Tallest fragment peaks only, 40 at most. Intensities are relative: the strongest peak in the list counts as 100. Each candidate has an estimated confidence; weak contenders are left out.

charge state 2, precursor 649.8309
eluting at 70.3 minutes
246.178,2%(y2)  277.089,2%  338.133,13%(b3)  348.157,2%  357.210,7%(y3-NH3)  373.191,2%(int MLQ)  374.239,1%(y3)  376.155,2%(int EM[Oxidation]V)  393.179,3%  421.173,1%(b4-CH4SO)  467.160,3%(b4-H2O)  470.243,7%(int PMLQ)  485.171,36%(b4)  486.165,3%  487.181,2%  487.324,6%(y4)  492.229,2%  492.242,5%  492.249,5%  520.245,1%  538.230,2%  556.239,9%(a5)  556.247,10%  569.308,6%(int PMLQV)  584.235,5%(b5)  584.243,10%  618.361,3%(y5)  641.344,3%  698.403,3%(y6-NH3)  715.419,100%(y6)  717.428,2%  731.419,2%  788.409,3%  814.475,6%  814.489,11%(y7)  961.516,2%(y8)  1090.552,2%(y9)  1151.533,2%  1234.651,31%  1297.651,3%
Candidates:
1. [Gln->pyro-Glu]-QPEM[Oxidation]VPMLQVK	near certain
Modified residues: cyclisation to pyroglutamate on the N-terminus and oxidation on M4
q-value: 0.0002
Residues the ladder does not order: Q1-P2, V10-K11

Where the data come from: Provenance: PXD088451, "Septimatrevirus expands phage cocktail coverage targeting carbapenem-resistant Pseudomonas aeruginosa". Proteins extracted in SDT buffer at 95°C, FASP digestion with trypsin, peptides extracted with formic acid/acetonitrile into PEG-preloaded vials; nanoLC (RSLC, 2-column, 108 min) DDA on timsTOF HT. Proteolysis was carried out with trypsin. The instrument used was timsTOF HT.